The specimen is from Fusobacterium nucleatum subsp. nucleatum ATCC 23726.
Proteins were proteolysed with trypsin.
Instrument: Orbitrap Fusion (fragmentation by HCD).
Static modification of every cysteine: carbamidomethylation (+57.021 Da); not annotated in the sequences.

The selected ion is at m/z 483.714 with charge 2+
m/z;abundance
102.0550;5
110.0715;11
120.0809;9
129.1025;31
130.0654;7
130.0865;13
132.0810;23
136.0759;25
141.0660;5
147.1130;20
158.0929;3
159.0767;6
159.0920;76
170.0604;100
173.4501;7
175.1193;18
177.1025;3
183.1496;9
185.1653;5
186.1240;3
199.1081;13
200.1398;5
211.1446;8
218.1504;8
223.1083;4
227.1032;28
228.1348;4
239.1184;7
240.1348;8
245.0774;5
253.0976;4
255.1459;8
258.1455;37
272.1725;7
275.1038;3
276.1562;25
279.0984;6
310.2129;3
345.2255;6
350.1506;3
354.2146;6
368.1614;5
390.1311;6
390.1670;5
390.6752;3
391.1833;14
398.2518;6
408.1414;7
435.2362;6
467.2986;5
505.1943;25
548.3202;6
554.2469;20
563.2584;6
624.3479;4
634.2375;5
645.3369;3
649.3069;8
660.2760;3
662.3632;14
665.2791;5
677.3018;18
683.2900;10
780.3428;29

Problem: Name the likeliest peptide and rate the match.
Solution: WPEYDEK (confidence 0.99)

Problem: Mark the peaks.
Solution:
102.0550  E immonium
129.1025  y1-H2O
130.0865  y1-NH3
136.0759  Y immonium
147.1130  y1
159.0920  W immonium
258.1455  y2-H2O
276.1562  y2
390.1311  int EYD-H2O
390.1670  int PEY
390.6752  y6²⁺
391.1833  y3
408.1414  int EYD
505.1943  int PEYD
554.2469  y4
634.2375  int PEYDE
665.2791  y5-H2O
683.2900  y5
780.3428  y6

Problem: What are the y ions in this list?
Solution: y1, y2, y3, y4, y5 and y6.

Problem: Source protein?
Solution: Leucine--tRNA ligase (leuS, Q8RIQ3), residues 784 to 790.

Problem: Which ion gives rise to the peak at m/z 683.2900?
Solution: The ion y5 accounts for m/z 683.2900: the last 5 residues (EYDEK), charge 1+.

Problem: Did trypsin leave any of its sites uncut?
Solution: None present.